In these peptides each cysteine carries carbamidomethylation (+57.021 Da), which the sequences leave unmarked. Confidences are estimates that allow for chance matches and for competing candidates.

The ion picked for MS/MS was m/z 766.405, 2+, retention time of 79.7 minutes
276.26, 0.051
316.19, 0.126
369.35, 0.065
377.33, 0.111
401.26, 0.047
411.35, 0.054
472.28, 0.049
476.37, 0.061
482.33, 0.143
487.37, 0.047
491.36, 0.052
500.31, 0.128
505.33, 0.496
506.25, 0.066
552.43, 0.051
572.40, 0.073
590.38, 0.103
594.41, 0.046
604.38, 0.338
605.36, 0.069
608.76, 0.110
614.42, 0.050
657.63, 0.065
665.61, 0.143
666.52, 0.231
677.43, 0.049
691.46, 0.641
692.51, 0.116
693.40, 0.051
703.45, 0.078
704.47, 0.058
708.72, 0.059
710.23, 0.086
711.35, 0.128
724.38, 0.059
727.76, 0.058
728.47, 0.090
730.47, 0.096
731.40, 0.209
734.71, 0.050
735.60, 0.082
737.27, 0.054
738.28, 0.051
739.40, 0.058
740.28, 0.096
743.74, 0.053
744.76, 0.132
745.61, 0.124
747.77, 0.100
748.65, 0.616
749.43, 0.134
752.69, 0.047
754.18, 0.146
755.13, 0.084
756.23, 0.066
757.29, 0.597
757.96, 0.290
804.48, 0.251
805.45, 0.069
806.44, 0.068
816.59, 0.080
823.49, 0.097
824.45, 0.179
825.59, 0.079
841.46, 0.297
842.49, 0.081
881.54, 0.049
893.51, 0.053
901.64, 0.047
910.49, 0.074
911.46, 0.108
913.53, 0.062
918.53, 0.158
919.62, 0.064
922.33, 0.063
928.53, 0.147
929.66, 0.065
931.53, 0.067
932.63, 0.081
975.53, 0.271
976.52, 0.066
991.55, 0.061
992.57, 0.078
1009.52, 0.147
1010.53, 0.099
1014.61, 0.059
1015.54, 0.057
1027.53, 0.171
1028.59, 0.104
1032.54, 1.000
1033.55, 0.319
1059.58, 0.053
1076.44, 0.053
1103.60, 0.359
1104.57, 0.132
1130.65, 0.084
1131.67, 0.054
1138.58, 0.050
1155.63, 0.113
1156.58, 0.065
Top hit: SIDLAGGNLSVQTTR, probability 99%
Modified residues: none | Chemical formula: C63H110N20O24 | Calculated monoisotopic mass: 1530.8002 Da | Explained intensity: 62% | Cleavages seen: 12 of 14 | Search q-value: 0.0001 | Measured neutral mass: 1530.795 Da | Order not shown by the fragments: S1-I2, T14-R15
Labelled peaks:
276.26 y2+
316.19 b3+
377.33 y3+
401.26 a4+
472.28 a5+
482.33 b5-H2O+
487.37 y4-H2O+
500.31 b5+
505.33 y4+
506.25 y4+ iso1
604.38 y5+
605.36 y5+ iso1
614.42 b7+
666.52 y13++
691.46 y6+
692.51 y6+ iso1
711.35 b8-NH3+
728.47 b8+
757.29 p-H2O++
804.48 y7+
805.45 y7+ iso1
823.49 b9-H2O+
824.45 b9-NH3+
825.59 b9-NH3+ iso1
841.46 b9+
842.49 b9+ iso1
910.49 b10-H2O+
911.46 b10-NH3+
918.53 y8+
919.62 y8+ iso1
928.53 b10+
929.66 b10+ iso1
975.53 y9+
976.52 y9+ iso1
1009.52 b11-H2O+
1014.61 y10-H2O+
1027.53 b11+
1028.59 b11+ iso1
1032.54 y10+
1033.55 y10+ iso1
1103.60 y11+
1104.57 y11+ iso1
1138.58 b12-NH3+
1155.63 b12+
1156.58 b12+ iso1

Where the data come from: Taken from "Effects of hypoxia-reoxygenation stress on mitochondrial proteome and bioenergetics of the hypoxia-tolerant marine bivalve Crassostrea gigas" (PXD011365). The sample under study is from Magallana gigas. The sample: material: gill mitochondria; extract: phosphoprotein-enriched mitochondrial proteins. Enzymatic digestion was performed using trypsin. Which fragmentation method? CID. Fragments were measured at unit resolution, so match them within 0.5 m/z.